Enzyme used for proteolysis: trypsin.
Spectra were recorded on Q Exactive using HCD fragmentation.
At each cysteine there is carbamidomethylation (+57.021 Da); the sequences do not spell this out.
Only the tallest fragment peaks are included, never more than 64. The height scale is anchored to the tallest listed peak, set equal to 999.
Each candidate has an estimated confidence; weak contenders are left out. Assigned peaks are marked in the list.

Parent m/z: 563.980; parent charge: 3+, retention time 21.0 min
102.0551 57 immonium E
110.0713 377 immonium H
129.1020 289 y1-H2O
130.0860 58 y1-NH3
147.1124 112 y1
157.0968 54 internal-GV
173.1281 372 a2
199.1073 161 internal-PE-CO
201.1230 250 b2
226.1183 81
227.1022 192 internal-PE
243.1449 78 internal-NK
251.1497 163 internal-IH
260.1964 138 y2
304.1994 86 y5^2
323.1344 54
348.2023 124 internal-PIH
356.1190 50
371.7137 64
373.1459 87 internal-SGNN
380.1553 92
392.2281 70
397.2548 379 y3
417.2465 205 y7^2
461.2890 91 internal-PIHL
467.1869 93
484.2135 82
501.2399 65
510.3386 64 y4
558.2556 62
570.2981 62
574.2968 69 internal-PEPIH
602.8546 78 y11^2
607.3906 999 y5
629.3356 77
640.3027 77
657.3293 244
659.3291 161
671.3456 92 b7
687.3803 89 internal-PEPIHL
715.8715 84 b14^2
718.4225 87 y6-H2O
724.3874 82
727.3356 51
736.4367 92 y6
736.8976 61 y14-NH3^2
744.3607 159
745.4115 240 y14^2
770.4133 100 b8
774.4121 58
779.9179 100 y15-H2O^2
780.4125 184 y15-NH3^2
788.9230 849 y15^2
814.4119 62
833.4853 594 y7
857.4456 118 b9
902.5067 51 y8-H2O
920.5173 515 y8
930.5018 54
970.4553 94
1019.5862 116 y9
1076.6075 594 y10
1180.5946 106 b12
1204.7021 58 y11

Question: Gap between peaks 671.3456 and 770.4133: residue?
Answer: That is a gap of 99.0677, so it matches valine (V) (residue mass 99.0684).

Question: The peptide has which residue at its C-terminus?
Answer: Lysine, symbol K.

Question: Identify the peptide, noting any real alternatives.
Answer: ISGNNKGVSPEPIHLK (0.99)

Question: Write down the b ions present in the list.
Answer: b2, b7, b8, b9, b12 and b14.

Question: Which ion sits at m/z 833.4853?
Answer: The peak at m/z 833.4853 comes from y7, that is, the last 7 residues (PEPIHLK), charge 1+.